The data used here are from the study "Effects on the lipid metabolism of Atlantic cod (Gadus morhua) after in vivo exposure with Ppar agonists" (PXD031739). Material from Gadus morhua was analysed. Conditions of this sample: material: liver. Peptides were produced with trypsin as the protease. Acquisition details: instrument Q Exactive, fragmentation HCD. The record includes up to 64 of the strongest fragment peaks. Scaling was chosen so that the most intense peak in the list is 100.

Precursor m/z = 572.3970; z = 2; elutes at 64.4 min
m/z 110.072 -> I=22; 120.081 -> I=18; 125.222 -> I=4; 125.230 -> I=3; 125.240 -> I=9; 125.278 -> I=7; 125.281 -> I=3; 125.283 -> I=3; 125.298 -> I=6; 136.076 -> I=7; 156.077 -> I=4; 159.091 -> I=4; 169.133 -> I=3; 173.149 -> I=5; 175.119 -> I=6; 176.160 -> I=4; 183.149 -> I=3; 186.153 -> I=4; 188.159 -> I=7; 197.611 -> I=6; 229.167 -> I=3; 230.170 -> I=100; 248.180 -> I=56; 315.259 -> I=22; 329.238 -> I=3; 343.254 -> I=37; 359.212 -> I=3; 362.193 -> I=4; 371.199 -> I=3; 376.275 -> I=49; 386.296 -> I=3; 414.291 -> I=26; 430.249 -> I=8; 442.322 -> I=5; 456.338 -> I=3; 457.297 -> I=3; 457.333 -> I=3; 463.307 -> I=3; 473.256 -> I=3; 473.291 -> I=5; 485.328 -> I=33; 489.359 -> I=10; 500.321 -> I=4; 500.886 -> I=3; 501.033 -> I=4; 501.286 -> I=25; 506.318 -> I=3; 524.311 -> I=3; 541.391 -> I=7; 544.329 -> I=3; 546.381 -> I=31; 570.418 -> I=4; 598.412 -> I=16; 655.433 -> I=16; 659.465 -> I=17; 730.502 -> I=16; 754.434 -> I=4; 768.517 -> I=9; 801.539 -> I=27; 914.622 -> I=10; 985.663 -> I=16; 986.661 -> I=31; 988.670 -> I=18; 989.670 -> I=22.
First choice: [TMT6plex]-LAALGLK[TMT6plex], high, 99%
Explained intensity: 52%; Cleavages seen: 6 of 6; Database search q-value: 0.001; Observed mass: 1142.779 Da
Interpreted peaks:
230.170 tag ion
315.259 a1
343.254 b1
376.275 y1
386.296 a2
414.291 b2
457.333 a3
485.328 b3
489.359 y2
546.381 y3
570.418 a4
598.412 b4
655.433 b5
659.465 y4
730.502 y5
768.517 b6
801.539 y6